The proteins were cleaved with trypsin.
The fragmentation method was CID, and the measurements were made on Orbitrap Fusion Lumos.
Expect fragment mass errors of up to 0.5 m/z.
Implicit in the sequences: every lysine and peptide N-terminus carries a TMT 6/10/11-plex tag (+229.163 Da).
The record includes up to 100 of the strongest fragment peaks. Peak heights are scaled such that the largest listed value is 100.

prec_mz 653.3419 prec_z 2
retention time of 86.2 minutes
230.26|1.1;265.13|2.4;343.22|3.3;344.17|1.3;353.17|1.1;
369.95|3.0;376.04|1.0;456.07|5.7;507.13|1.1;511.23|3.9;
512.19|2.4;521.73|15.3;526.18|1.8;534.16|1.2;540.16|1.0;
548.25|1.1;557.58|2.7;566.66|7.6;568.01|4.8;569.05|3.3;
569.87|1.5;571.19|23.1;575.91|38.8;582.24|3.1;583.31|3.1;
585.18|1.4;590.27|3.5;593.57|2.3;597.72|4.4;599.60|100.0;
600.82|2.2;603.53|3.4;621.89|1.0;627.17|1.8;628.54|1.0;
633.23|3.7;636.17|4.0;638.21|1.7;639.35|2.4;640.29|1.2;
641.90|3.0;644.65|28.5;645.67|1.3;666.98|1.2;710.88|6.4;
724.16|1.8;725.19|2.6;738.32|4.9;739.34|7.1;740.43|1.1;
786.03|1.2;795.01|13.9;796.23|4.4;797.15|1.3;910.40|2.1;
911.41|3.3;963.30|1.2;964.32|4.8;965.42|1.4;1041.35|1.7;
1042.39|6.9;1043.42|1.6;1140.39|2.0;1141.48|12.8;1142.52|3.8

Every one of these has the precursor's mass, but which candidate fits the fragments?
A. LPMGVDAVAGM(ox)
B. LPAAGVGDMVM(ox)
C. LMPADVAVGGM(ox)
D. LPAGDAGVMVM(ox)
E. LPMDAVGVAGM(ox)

The answer is LPAAGVGDMVM(ox), option B. Ion matches (b and y): 5 for A, 14 for B, 5 for C, 10 for D and 4 for E.

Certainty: 0.99
Identified fragments: 265.13: y2, 343.22: b1, 568.01: y5, 582.24: b4, 639.35: b5, 640.29: b5 13C, 738.32: b6, 795.01: y8, 910.40: b8, 1140.39: b10